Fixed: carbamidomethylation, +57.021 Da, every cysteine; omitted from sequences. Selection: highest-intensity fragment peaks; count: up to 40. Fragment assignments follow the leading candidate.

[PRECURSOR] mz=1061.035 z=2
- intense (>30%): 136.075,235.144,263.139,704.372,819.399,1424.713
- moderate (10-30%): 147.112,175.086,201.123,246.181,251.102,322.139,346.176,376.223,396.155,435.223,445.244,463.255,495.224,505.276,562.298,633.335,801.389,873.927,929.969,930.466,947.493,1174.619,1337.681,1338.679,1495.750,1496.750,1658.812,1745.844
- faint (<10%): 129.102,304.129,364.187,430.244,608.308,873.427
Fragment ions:
y1-H2O: 129.102
immonium Y: 136.075
y1: 147.112
int LS: 201.123
a2: 235.144
y2: 246.181
int SY: 251.102
b2: 263.139
int SYA-H2O: 304.129
int SYA: 322.139
int LSY-H2O: 346.176
int LSY: 364.187
b3: 376.223
y3-H2O: 430.244
int LSYA: 435.223
b4-H2O: 445.244
b4: 463.255
y4: 505.276
y5: 562.298
b5-H2O: 608.308
y6: 633.335
y7: 704.372
y8-H2O: 801.389
y8: 819.399
y16 2+: 873.427
y16 2+ isotope: 873.927
y17 2+: 929.969
y9-NH3: 930.466
y9: 947.493
y11: 1174.619
y12: 1337.681
y12 isotope: 1338.679
y13: 1424.713
y14: 1495.750
y14 isotope: 1496.750
y15: 1658.812
y16: 1745.844
Best candidate: YVLSYASYINKDAAGGW[Oxidation]VK (0.75)
Precursor neutral mass: 2120.055 Da

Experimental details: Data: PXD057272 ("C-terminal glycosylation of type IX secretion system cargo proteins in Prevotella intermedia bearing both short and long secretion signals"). Derived from Prevotella intermedia ATCC 25611 = DSM 20706. Sample conditions: strain: ATCC 25611; medium: brain-heart infusion and tryptic soy broth with hemin, vitamin K and cysteine; time: 24 h growth. The protein sample was treated with trypsin for digestion. What were the spectra measured on? Orbitrap Fusion Lumos.